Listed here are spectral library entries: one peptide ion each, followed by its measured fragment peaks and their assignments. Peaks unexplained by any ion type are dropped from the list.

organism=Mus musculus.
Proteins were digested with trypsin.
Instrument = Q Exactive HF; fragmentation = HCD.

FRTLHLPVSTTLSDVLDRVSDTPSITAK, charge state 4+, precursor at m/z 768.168
<pre>
110.07  277 "imm(H)"
120.08  546 "imm(F)"
129.10  549 "y1-18"
130.09  201 "y1-17"
147.11  650 "y1"
169.13  758 "internal-PV-28"
187.14  188 "internal-TL-28"
197.13  421 "internal-PV"
201.12  252 "y2-17"
215.14  271 "internal-TL"
218.15  206 "y2"
229.12  176 "internal-LD"
319.20  210 "y3"
328.19  689 "b5^2"
384.73  568 "b6^2"
433.26  326 "b7^2"
482.79  443 "b8^2"
567.83  201 "b10-18^2"
618.35  175 "b11-18^2"
655.37  895 "b5"
717.42  607 "y7"
751.42  408 "y14^2"
808.93  241 "y15^2"
852.44  508 "y16^2"
908.99  355 "y17^2"
959.51  387 "y18^2"
1010.04  243 "y19^2"
1053.55  1000 "y20^2"
1103.10  186 "y21^2"
1151.62  587 "y22^2"
</pre>
Est. probability: 99%

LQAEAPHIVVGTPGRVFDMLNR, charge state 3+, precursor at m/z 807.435
<pre>
101.07  67 "imm(Q)"
110.07  101 "imm(H)"
120.08  109 "imm(F)"
173.09  47 "internal-AE-28"
175.12  64 "y1"
201.09  54 "internal-AE"
225.12  117 "b2-17"
235.12  124 "internal-PH"
242.15  516 "b2"
313.19  165 "b3"
329.14  52 "internal-QAE"
442.23  76 "b4"
533.29  324 "y4"
681.85  87 "y12^2"
731.38  112 "y13^2"
747.38  49 "b7"
780.92  225 "y14^2"
801.76  65 "p-17^3"
837.46  185 "y15^2"
905.99  98 "y16^2"
945.51  60 "y17-18^2"
946.00  52 "y17-17^2"
954.52  1000 "y17^2"
990.04  308 "y18^2"
1054.56  224 "y19^2"
1090.08  726 "y20^2"
</pre>
Est. probability: 99%

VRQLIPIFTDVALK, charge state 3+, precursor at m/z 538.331
<pre>
101.07  83 "imm(Q)"
120.08  1000 "b2-17^2"
129.10  171 "y1-18"
130.09  78 "y1-17"
147.11  170 "y1"
260.20  58 "y2"
331.23  55 "y3"
354.23  54 "b6^2"
384.23  100 "b3"
430.30  77 "y4"
469.32  100 "a4"
497.32  489 "b4"
502.29  82 "y9^2"
545.33  60 "y5"
582.41  228 "a5"
610.40  492 "b5"
646.38  157 "y6"
792.55  60 "a7"
793.44  332 "y7"
820.54  69 "b7"
1003.58  154 "y9"
</pre>
Est. probability: 99%

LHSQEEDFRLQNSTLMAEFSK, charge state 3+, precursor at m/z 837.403
<pre>
104.05  89 "imm(M)"
110.07  557 "imm(H)"
120.08  274 "imm(F)"
129.10  378 "y1-18"
130.09  126 "y1-17"
147.11  360 "y1"
197.13  79 "internal-TL-18"
215.14  102 "internal-TL"
223.16  165 "a2"
234.15  177 "y2"
251.15  1000 "b2"
320.17  82 "b3-18"
338.18  119 "b3"
381.22  226 "y3"
510.26  79 "y4"
581.29  103 "y5"
799.71  532 "y20^3"
825.41  98 "y7"
831.40  266 "p-18^3"
839.36  92 "b7"
958.47  123 "y16^2"
1000.97  130 "b17^2"
1056.50  113 "b18-18^2"
1056.98  101 "b18-17^2"
1065.52  97 "b18^2"
1078.50  145 "y18-17^2"
1087.01  192 "y18^2"
1121.51  114 "y19-18^2"
1122.03  185 "y19-17^2"
1130.54  966 "y19^2"
1190.56  88 "y20-17^2"
</pre>
Est. probability: 99%